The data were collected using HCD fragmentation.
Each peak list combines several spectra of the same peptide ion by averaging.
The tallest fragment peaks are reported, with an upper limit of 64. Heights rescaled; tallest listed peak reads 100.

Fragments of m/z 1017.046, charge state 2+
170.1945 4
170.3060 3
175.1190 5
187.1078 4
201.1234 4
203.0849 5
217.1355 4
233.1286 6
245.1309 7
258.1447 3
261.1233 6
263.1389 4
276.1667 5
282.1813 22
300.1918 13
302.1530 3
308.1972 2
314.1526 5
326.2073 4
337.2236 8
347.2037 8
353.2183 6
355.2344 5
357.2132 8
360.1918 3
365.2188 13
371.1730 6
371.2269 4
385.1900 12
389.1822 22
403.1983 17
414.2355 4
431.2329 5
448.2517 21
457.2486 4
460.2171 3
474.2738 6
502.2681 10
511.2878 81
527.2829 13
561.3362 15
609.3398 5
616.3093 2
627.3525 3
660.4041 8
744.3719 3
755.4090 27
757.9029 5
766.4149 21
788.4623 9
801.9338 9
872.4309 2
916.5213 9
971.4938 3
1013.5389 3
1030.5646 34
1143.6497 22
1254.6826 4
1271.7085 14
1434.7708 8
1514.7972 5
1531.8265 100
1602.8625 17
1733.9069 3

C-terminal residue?
Arginine, i.e. R.

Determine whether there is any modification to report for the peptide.
No, none to report.

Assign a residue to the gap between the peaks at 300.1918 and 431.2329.
Spacing 131.0411 -> methionine (M), residue mass 131.0405.

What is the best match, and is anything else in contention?
VSLMAPYQINQQVITATR
Probability: 0.99

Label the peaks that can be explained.
175.1190 -> y1, 276.1667 -> y2, 347.2037 -> y3, 448.2517 -> y4, 561.3362 -> y5, 660.4041 -> y6, 788.4623 -> y7, 916.5213 -> y8, 1030.5646 -> y9, 1143.6497 -> y10, 1271.7085 -> y11, 1434.7708 -> y12, 1531.8265 -> y13, 766.4149 -> y13²⁺, 1602.8625 -> y14, 801.9338 -> y14²⁺, 1733.9069 -> y15, 187.1078 -> b2, 300.1918 -> b3, 431.2329 -> b4, 502.2681 -> b5, 1013.5389 -> y9-NH3, 1254.6826 -> y11-NH3, 627.3525 -> y11-H2O²⁺, 1514.7972 -> y13-NH3, 757.9029 -> y13-NH3²⁺, 282.1813 -> b3-H2O, 744.3719 -> b7-H2O, 872.4309 -> b8-H2O, 474.2738 -> a5, 201.1234 -> internal SL, 203.0849 -> internal MA, 217.1355 -> internal LM-CO, 233.1286 -> internal PY-CO, 245.1309 -> internal LM, 261.1233 -> internal PY, 371.1730 -> internal NQQ, 389.1822 -> internal PYQ, 403.1983 -> internal SLMA, 460.2171 -> internal APYQ, 616.3093 -> internal PYQIN

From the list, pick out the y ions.
y1, y2, y3, y4, y5, y6, y7, y8, y9, y10, y11, y12, y13, y14 and y15.